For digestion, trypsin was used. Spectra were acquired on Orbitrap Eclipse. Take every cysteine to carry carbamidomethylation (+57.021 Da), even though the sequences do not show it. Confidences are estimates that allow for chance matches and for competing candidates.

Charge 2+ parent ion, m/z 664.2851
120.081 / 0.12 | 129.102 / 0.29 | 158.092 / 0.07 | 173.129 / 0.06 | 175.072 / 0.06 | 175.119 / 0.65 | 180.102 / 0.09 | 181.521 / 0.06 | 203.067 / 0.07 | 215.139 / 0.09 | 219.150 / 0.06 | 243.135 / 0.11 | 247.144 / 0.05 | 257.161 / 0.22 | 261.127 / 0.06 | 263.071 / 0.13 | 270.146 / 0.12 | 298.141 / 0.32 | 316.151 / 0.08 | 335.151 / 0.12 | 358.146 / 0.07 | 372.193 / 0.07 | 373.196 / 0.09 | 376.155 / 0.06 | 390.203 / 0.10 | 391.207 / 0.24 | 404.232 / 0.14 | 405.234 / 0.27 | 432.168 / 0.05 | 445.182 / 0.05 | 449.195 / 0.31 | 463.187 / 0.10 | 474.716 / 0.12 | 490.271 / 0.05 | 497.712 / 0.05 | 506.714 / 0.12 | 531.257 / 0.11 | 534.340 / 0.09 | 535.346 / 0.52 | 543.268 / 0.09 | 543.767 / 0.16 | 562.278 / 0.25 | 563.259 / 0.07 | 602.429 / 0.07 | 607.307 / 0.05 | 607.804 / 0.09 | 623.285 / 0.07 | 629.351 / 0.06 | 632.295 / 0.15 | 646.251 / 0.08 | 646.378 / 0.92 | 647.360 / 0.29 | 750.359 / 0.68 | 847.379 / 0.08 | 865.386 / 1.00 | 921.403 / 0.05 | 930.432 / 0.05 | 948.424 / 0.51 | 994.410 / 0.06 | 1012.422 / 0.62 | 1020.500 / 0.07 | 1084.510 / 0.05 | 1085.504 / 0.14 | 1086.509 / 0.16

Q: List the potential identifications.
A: DSIM(ox)DSTLNCR
Assignment confidence: almost certain, 99%
Other possibilities: none

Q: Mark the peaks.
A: 175.119 y1, 335.151 y2, 449.195 y3, 562.278 y4, 750.359 y6, 865.386 y7, 1012.422 y8, 506.714 y8 2+, 563.259 y9 2+, 203.067 b2, 316.151 b3, 463.187 b4, 158.092 y1-NH3, 432.168 y3-NH3, 847.379 y7-H2O, 948.424 y8-CH4SO, 994.410 y8-H2O, 474.716 y8-CH4SO 2+, 497.712 y8-H2O 2+, 531.257 y9-CH4SO 2+, 298.141 b3-H2O, 175.072 a2, 215.139 TL internal, 261.127 IM(ox) internal, 263.071 M(ox)D internal, 376.155 IM(ox)D internal

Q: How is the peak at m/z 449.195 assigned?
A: At m/z 449.195 the ion is y3, which denotes the last 3 residues (NCR), charge 1+.